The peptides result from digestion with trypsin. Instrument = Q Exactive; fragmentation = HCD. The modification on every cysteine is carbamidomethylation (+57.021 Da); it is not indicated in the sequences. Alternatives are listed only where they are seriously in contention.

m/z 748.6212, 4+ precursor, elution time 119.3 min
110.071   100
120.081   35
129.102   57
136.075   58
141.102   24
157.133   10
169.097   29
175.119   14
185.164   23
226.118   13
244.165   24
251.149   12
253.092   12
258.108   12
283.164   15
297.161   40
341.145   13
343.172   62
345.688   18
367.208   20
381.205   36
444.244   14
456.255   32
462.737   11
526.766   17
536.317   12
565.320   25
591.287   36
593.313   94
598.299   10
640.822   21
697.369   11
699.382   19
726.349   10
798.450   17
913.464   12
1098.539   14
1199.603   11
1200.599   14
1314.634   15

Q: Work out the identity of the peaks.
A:
* 175.12 = y1 +R
* 536.32 = y4 +FLT
* 699.38 = y5 +Y
* 798.45 = y6 +V
* 1199.60 = y10
* 1314.63 = y11 +D
* 726.35 = y12^2 +H
* 343.17 = b3 +RAD
* 456.26 = b4 +I
* 593.31 = b5 +H
* 297.16 = b5^2
* 345.69 = b6^2 +P
* 381.21 = b7^2 +A
* 462.74 = b8^2 +Y
* 526.77 = b9^2 +Q
* 591.29 = b10^2 +E
* 640.82 = b11^2 +V
* 697.37 = b12^2 +L
* 598.30 = b15^3 +FHD
* 565.32 = a5
* 141.10 = int(PA-28)
* 169.10 = int(PA)
* 251.15 = int(IH)
* 253.09 = int(HD)
* 258.11 = int(QE)
* 110.07 = imm H
* 120.08 = imm F
* 136.08 = imm Y
* 1200.60 = y10 isotope

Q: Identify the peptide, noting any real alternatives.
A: RADIHPAYQEVLFHDTNADVYFLTR [almost certain, 99%]